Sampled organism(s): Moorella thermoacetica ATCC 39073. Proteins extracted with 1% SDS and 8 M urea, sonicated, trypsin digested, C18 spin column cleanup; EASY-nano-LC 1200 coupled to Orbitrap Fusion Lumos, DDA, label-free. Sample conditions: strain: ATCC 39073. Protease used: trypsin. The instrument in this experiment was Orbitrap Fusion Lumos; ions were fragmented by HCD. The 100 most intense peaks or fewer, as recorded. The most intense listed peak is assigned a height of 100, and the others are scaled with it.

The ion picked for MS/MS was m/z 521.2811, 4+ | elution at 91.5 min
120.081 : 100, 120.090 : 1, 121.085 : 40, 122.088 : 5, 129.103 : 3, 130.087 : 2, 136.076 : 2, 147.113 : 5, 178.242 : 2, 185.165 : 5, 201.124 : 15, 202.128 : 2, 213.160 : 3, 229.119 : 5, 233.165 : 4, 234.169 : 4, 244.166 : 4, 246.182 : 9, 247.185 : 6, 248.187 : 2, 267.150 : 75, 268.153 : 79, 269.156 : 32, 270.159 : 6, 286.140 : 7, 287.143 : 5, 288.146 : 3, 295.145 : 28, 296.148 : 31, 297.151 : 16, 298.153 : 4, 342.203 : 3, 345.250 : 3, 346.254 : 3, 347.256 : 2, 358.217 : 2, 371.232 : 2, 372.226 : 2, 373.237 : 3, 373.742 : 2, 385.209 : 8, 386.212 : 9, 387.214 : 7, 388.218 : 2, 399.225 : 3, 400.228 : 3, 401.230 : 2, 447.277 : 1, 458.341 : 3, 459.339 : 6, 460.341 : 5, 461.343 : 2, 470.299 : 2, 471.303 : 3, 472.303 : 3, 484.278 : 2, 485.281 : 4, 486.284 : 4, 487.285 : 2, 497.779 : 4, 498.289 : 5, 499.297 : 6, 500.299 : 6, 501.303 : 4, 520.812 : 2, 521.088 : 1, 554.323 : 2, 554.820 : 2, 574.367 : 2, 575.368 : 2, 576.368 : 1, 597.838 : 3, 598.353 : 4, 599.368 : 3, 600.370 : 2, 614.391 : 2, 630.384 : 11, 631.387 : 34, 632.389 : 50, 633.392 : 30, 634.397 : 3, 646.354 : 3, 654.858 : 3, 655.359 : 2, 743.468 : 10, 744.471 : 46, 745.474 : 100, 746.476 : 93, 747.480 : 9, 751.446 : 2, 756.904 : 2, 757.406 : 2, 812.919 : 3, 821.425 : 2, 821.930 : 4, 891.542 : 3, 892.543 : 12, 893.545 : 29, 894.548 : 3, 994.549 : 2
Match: DIIVEGFNSLGWHLEKPK (very high)
Modifications: none
Molecular formula: C97H148N24O27
Monoisotopic mass: 2081.0946 Da
Precursor error: +0.3 ppm
Explained intensity: 17%
Source protein: LL-diaminopimelate aminotransferase (dapL, Q2RK33)
Organism: Moorella thermoacetica
Stretches of unproven order: D1-I2, G6-F7, G11-W12, L14-K16
Explained peaks: 147.113 [y1], 244.166 [y2], 614.391 [y5], 751.446 [y6], 994.549 [y8], 497.779 [y8++], 554.323 [y9++], 597.838 [y10++], 654.858 [y11++], 756.904 [y13++], 821.425 [y14++], 229.119 [b2], 342.203 [b3], 129.103 [y1-H2O], 130.087 [y1-NH3], 484.278 [y4-NH3], 812.919 [y14-NH3++], 201.124 [a2], 286.140 [internal VEG], 371.232 [internal LEK], 399.225 [internal IVEG], 120.081 [F immonium], 202.128 [a2 isotope], 554.820 [y9++ isotope], 655.359 [y11++ isotope], 757.406 [y13++ isotope], 821.930 [y14++ isotope]